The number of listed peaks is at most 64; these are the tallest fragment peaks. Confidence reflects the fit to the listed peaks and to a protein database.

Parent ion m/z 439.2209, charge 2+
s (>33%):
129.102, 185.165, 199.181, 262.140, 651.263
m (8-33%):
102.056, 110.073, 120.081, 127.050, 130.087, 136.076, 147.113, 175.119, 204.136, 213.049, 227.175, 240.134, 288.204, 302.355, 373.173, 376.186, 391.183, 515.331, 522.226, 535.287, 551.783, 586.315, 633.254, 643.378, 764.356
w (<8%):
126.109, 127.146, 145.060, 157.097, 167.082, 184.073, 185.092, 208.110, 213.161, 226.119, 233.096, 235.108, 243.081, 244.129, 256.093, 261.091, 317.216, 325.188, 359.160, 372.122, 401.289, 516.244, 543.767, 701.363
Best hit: LIEMEDK
Probability: 0.99
Modifications: none
Chemical formula: C37H64N8O14S
Calculated mass: 876.4263 Da
Explained intensity: 57%
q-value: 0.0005
Source protein: Mitochondrial 2-methylisocitrate lyase ICL2 (ICL2, Q12031)
Protein positions: 311-317
Neutral mass: 876.427 Da
Peaks accounted for:
147.11 → y1
262.14 → y2
391.18 → y3
522.23 → y4
651.26 → y5
764.36 → y6
227.18 → b2
129.10 → y1-H2O
130.09 → y1-NH3
244.13 → y2-H2O
373.17 → y3-H2O
633.25 → y5-H2O
199.18 → a2
233.10 → EM-CO internal
243.08 → EM-H2O internal
261.09 → EM internal
102.06 → immonium E

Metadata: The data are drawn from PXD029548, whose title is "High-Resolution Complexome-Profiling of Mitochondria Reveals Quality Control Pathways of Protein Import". The sample is from Saccharomyces cerevisiae. Sample conditions: material: isolated mitochondria; extract: digitonin-solubilised protein complexes, blue native gel slice; fraction: gel slice 113. Digestion: trypsin. Instrument for these spectra: Orbitrap Exploris 480.